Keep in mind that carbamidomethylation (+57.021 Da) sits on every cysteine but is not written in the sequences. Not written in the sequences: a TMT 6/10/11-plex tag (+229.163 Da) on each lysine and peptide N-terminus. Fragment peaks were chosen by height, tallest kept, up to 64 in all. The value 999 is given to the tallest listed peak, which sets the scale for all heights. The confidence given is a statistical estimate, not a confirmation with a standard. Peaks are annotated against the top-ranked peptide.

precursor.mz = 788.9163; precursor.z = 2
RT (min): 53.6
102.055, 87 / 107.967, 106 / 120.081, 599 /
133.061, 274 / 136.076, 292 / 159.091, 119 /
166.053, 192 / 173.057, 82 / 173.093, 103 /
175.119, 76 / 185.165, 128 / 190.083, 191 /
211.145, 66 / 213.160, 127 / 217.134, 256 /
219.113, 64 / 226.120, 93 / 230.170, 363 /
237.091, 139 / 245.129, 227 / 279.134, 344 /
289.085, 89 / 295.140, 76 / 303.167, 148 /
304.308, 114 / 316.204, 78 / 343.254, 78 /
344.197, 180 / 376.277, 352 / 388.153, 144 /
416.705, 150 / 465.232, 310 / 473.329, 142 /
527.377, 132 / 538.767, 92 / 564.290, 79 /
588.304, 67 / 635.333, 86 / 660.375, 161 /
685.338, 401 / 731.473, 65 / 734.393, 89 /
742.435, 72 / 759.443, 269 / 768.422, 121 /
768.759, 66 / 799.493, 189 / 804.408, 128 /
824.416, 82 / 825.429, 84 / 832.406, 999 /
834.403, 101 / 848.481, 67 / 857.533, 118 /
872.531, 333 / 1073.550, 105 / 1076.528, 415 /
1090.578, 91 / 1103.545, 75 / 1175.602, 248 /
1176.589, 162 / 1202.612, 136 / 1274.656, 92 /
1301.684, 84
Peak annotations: 133.061 y1, 190.083 y2, 303.167 y3, 685.338 b4, 832.406 b5, 1076.528 b7, 1175.602 b8, 1274.656 b9, 173.057 y2-NH3, 804.408 a5, 344.197 int. PFV, 102.055 imm. E, 120.081 imm. F, 230.170 intact tag
Match: DPENFPFVVLGN
Estimated confidence: 0.99
Modified residues: only the fixed ones; Elemental formula: C71[13C]4H110N15[15N]O21; Calculated monoisotopic mass: 1575.8136 Da; Precursor mass error: +2.8 ppm; Intensity explained: 38%; Bond coverage: 7 of 11; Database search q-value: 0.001; Precursor neutral mass: 1575.818 Da; Order not shown by the fragments: D1-N4, P6-F7

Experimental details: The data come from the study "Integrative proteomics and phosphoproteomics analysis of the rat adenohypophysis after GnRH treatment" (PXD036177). This one is from Rattus norvegicus. Conditions of this sample: material: adenohypophysis; multiplexed conditions: negative control and GnRH (gonadorelin) treated. Protease for the digest: trypsin. The fragmentation method was HCD, and the measurements were made on Q Exactive HF.